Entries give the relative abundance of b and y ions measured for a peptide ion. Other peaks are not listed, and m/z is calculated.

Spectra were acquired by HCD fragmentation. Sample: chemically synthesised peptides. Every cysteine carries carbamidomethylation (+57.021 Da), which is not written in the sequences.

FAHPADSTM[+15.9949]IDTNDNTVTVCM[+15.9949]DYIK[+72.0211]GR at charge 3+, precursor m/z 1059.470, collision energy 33
175.119	26	y1
232.140	90	y2
356.172	98	b3
432.257	100	y3
524.262	13	b5
545.341	50	y4
639.289	24	b6
708.404	74	y5
726.321	17	b7
766.820	12	b14^2
823.431	49	y6
827.368	17	b8
874.365	9	b16^2
970.466	36	y7
974.404	39	b9
1087.488	46	b10
1202.515	36	b11
1303.562	11	b12
1417.605	8	b13
1532.632	14	b14

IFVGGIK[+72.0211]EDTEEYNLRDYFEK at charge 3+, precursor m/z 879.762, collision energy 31
147.113	18	y1
261.160	100	b2
276.155	15	y2
360.228	5	b3
417.250	2	b4
423.224	11	y3
429.211	1	y6^2
474.271	8	b5
485.753	1	y7^2
542.775	1	y8^2
586.287	13	y4
624.306	1	y9^2
631.319	1	b11^2
688.828	3	y10^2
701.314	4	y5
753.349	1	y11^2
787.471	1	b7
803.873	4	y12^2
857.415	6	y6
861.386	12	y13^2
916.514	1	b8
925.908	24	y14^2
970.499	3	y7
1025.966	37	y15^2
1082.508	8	y16^2
1084.542	8	y8
1111.018	10	y17^2
1139.529	45	y18^2
1181.566	1	b19^2
1189.063	24	y19^2
1247.605	7	y9
1262.598	5	y20^2
1376.648	6	y10
1505.691	2	y11
1606.738	7	y12
1721.765	5	y13
1850.808	6	y14

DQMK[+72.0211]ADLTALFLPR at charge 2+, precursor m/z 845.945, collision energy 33
175.119	34	y1
244.093	79	b2
272.172	34	y2
375.133	14	b3
385.256	23	y3
488.226	2	b8^2
532.324	18	y4
575.249	5	b4
645.408	13	y5
646.286	2	b5
716.445	18	y6
761.313	2	b6
817.493	36	y7
930.577	37	y8
1045.604	58	y9
1046.482	1	b9
1116.641	100	y10
1316.757	35	y11
1447.798	16	y12

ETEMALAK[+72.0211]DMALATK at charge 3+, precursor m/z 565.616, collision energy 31
147.113	52	y1
231.098	15	b2
248.160	35	y2
317.683	1	y6^2
319.198	44	y3
360.140	9	b3
432.282	21	y4
475.255	15	y8^2
491.181	6	b4
503.319	43	y5
510.773	7	y9^2
531.245	1	b9^2
562.218	23	b5
567.315	9	y10^2
634.359	53	y6
675.302	12	b6
724.344	1	b13^2
746.339	7	b7
749.386	100	y7
783.399	3	y14^2
946.455	1	b8
949.502	31	y8
1020.539	27	y9
1061.482	2	b9
1133.623	3	y10
1204.661	1	y11
1263.560	1	b11

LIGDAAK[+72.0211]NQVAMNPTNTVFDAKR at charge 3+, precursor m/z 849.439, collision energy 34
175.119	51	y1
227.175	30	b2
284.197	5	b3
374.251	24	y3
399.224	6	b4
418.735	3	y7^2
489.278	12	y4
492.261	10	b9^2
541.796	6	b10^2
574.807	18	y10^2
631.828	6	y11^2
636.346	31	y5
735.415	14	y6
741.414	7	b7
836.462	14	y7
950.505	33	y8
983.516	10	b9
1051.553	18	y9
1082.584	9	b10
1148.606	100	y10
1160.571	9	y21^2
1186.599	14	b22^2
1262.649	39	y11
1393.689	25	y12
1464.726	35	y13
1563.795	6	y14
1805.896	4	y16